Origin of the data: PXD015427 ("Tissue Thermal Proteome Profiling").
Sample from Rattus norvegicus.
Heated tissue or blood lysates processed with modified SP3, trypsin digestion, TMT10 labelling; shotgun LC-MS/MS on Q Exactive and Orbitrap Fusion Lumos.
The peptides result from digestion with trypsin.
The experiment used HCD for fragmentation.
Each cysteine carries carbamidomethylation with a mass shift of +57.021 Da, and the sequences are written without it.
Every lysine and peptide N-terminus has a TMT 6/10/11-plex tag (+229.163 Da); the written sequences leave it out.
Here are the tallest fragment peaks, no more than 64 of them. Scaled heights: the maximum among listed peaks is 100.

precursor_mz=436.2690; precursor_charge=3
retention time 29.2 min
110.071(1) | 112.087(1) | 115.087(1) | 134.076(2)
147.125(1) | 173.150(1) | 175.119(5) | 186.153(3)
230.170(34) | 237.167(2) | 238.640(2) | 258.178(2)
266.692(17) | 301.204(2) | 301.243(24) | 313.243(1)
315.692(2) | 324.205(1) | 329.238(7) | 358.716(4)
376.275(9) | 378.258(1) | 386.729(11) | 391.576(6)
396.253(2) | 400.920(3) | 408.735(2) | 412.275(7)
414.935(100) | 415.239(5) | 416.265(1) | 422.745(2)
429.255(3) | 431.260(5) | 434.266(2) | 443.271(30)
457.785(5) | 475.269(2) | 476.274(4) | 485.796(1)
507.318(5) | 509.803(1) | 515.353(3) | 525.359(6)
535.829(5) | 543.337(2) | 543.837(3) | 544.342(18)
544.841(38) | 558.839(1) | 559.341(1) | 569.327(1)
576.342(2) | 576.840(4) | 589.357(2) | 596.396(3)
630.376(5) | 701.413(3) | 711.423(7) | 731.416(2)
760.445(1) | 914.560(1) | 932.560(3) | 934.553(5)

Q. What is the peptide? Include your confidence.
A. VM[Oxidation]LADRK (prob. 99%)

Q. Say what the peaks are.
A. precursor-CH4SO+++ 414.935 | tag ion 230.170 | a(1) 301.243 | y(2)++ 266.692 | y(1) 376.275 | b(1) 329.238 | b(2)-CH4SO 412.275 | b(5)-CH4SO 711.423 | b(3)-CH4SO 525.359 | y(3)-NH3 630.376 | b(2) 476.274 | y(4)-NH3 701.413 | b(4)-CH4SO 596.396 | y(2)-NH3 515.353 | y(2)-NH3++ 258.178 | y(3)-NH3++ 315.692 | b(3) 589.357 | y(6)-CH4SO 914.560 | y(5)++ 416.265 | imm(R-NH3) 112.087 | y(3)++ 324.205

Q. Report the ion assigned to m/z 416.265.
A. m/z 416.265 is due to y(5)++, that is, the last 5 residues (LADRK), charge 2+.

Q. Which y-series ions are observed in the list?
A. y1, y2, y3 and y5.

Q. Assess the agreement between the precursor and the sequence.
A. The calculated value is m/z 436.2688, and the resulting error is +0.6 ppm.